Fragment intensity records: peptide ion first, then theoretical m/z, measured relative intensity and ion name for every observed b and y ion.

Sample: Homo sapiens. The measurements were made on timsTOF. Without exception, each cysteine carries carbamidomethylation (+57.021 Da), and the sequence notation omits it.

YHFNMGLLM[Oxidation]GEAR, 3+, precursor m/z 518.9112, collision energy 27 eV
863.387 293 b7
750.303 666 b6
692.340 642 y6
579.255 500 y5
562.241 999 b4
432.220 285 y4

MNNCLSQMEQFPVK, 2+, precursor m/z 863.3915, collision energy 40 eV
1206.619 624 y10
1108.422 362 b9
1093.535 175 y9
1006.503 506 y8
878.444 375 y7
848.339 443 b7
747.404 312 y6
720.280 331 b6
633.248 768 b5
618.361 743 y5
520.164 262 b4
490.302 999 y4
360.134 599 b3
343.234 874 y3
246.181 306 y2

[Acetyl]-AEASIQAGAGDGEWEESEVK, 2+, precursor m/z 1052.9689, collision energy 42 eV
1591.687 341 y15
1392.591 609 y13
1335.570 284 y12
1264.533 268 y11
841.405 804 b9
770.368 577 b8
720.341 357 y6
713.346 641 b7
642.309 837 b6
514.251 317 b5
462.256 999 y4
314.135 349 b3

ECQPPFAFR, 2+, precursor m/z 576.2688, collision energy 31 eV
862.457 262 y7
734.398 999 y6
637.346 252 y5
540.293 151 y4
418.139 88 b3
393.224 244 y3
322.187 128 y2
290.081 187 b2

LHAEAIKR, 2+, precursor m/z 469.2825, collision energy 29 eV
824.474 153 y7
687.415 999 y6
635.351 491 b6
616.378 438 y5
522.267 434 b5
487.335 372 y4
451.230 289 b4
416.298 574 y3
322.187 250 b3
303.214 473 y2
251.150 438 b2

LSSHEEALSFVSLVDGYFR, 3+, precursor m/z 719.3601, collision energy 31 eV
1287.622 73 b12
1202.620 76 y10
1200.589 242 b11
1101.521 181 b10
1055.552 193 y9
978.479 184 y17++
956.484 311 y8
954.453 225 b9
869.452 414 y7
867.421 130 b8
836.415 260 b16++
756.367 191 y6
754.337 206 b7
700.856 189 b13++
657.299 999 y5
645.330 157 y11++
644.314 424 b12++
601.814 225 y10++
600.798 272 b11++
551.264 166 b10++
542.272 191 y4
528.280 230 y9++
485.251 478 y3
478.745 176 y8++
477.730 235 b9++
435.229 169 y7++
342.153 191 b6++
322.187 86 y2

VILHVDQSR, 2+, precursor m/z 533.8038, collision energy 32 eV
854.448 671 y7
741.364 870 y6
677.398 379 b6
604.305 999 y5
505.237 636 y4
463.303 488 b4
390.210 531 y3

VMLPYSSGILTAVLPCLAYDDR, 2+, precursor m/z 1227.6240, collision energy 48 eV
1445.807 425 b14
1393.678 414 y12
1332.723 882 b13
1292.630 500 y11
1233.655 436 b12
1221.593 723 y10
1162.618 617 b11
1122.525 308 y9
1061.570 574 b10
1009.441 957 y8
948.486 425 b9
778.380 436 b7
691.348 999 b6
639.273 361 y5
290.146 755 y2

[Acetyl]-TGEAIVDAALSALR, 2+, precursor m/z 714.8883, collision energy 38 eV
1228.690 44 y12
1099.647 214 y11
1070.536 151 b11
1028.610 147 y10
983.504 178 b10
915.526 949 y9
870.420 100 b9
816.457 889 y8
799.383 108 b8
728.346 81 b7
701.430 282 y7
630.393 207 y6
613.319 187 b6
559.356 226 y5
514.251 288 b5
446.272 195 y4
401.167 723 b4
330.130 999 b3
288.203 147 y2
201.087 131 b2

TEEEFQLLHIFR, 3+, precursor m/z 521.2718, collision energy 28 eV
1073.625 319 y8
926.557 422 y7
798.498 999 y6
730.880 629 y11++
685.414 482 y5
666.359 637 y10++
601.838 577 y9++
572.330 663 y4
537.316 921 y8++
489.183 439 b4
463.782 267 y7++
399.753 956 y6++
322.187 758 y2

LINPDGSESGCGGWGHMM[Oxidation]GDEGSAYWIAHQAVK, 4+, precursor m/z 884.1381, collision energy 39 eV
1462.613 526 y27++
1354.576 330 y25++
1311.060 894 y24++
1282.549 518 y23++
1145.512 593 y20++
1115.600 999 y9
970.448 766 b10
952.536 496 y8
878.364 248 b17++
826.394 293 b8
766.457 360 y7
697.352 451 b7
653.373 586 y6
610.320 503 b6
593.822 661 y10++
582.336 488 y5
558.303 939 y9++
553.298 428 b5
341.218 623 b3
317.218 901 y3
246.181 977 y2
227.175 593 b2